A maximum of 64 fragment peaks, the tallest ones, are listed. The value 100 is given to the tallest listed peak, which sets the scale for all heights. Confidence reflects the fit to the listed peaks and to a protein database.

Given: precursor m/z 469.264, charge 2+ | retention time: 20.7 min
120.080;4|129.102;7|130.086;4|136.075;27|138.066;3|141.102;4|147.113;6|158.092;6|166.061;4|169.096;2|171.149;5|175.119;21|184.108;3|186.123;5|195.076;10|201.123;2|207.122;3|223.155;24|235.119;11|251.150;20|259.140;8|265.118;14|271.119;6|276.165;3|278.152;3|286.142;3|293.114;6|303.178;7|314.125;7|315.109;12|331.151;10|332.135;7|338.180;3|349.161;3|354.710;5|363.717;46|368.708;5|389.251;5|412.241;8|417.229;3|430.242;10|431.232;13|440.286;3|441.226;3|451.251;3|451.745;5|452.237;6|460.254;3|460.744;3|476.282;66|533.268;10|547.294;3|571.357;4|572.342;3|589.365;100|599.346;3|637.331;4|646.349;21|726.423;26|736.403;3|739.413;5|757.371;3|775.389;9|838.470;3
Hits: {"NPHLSLTR": 0.99}
PTMs: none
Molecular formula: C40H68N14O12
Calculated mass: 936.5141 Da
Bond coverage: 7 of 7
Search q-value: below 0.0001
Peak assignments:
y1-NH3	158.092
y1	175.119
a2	184.108
b2-NH3	195.076
LS internal	201.123
PH-CO internal	207.122
HL-CO internal	223.155
PH internal	235.119
HL internal	251.150
y2-NH3	259.140
y2	276.165
b3-H2O	331.151
b3-NH3	332.135
HLS internal	338.180
b3	349.161
y6-H2O^2	354.710
y6^2	363.717
y3	389.251
y7^2	412.241
parent-H2O^2	460.254
parent-NH3^2	460.744
y4	476.282
y5-H2O	571.357
y5-NH3	572.342
y5	589.365
y6	726.423

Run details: Sample origin: Mus musculus. Sample conditions: material: liver; extract: carbamyl-lysine peptide immunoenrichment. Digestion was done with trypsin. The peptide ions were fragmented by HCD; the mass spectrometer was Orbitrap Fusion Lumos.